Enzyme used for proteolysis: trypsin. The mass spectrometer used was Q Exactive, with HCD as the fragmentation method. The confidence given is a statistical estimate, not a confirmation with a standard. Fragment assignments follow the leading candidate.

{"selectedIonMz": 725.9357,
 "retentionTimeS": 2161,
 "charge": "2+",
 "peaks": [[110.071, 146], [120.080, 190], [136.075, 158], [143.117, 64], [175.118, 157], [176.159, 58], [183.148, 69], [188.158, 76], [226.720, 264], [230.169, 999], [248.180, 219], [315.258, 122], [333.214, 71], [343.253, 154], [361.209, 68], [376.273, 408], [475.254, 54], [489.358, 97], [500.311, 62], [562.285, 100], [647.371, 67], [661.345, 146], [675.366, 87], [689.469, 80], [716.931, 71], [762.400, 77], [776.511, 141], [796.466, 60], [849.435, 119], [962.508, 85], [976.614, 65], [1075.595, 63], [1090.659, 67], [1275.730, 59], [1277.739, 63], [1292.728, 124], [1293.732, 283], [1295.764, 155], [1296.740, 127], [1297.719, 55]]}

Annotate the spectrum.
* 376.273 = y1 +K(+229.16)
* 489.358 = y2 +L
* 689.469 = y4 +SL
* 776.511 = y5 +S
* 976.614 = y7 +SL
* 1090.659 = y8 +N
* 361.209 = b1 +(+229.16)-M
* 475.254 = b2 +N
* 562.285 = b3 +S
* 675.366 = b4 +L
* 762.400 = b5 +S
* 849.435 = b6 +S
* 962.508 = b7 +L
* 1075.595 = b8 +L
* 333.214 = a1
* 647.371 = a4
* 716.931 = precursor-H2O^2
* 230.169 = cleaved tag

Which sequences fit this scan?
(+229.16)-MNSLSSLLK(+229.16) [99%]

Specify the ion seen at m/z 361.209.
The ion b1 accounts for m/z 361.209: the first residue (M), charge 1+.